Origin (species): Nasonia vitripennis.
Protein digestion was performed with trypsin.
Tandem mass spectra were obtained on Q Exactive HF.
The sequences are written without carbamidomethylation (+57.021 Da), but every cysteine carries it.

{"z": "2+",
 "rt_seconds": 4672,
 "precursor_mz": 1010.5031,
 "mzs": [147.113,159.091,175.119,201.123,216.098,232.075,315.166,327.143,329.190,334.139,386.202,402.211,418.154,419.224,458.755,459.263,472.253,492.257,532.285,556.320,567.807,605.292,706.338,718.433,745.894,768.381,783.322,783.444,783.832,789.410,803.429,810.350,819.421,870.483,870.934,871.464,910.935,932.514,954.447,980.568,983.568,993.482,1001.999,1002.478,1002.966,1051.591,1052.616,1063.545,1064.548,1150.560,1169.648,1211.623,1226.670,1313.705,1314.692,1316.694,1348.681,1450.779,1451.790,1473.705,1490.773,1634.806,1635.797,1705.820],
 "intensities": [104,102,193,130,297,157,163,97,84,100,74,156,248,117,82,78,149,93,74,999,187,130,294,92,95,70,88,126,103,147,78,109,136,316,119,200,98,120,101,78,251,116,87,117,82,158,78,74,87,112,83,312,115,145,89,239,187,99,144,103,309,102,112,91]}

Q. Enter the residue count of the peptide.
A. It has 20 residues.

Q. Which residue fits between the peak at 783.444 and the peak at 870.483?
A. The spacing comes out at 87.039. That corresponds to serine (S), residue mass 87.032.

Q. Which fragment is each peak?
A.
175.119,y1
459.263,y4
556.320,y5
783.444,y8
870.483,y9
983.568,y10
1169.648,y11
1226.670,y12
1313.705,y13
1634.806,y16
1705.820,y17
216.098,b2
315.166,b3
386.202,b4
1001.999,precursor-NH3²⁺
159.091,immonium W
1635.797,y16+i

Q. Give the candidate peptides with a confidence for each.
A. SQVASSM(ox)SGWLSGGIPGLNR
Confidence: very high

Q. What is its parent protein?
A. BSD domain-containing protein (100121657, A0A7M7Q613), residues 58 to 77.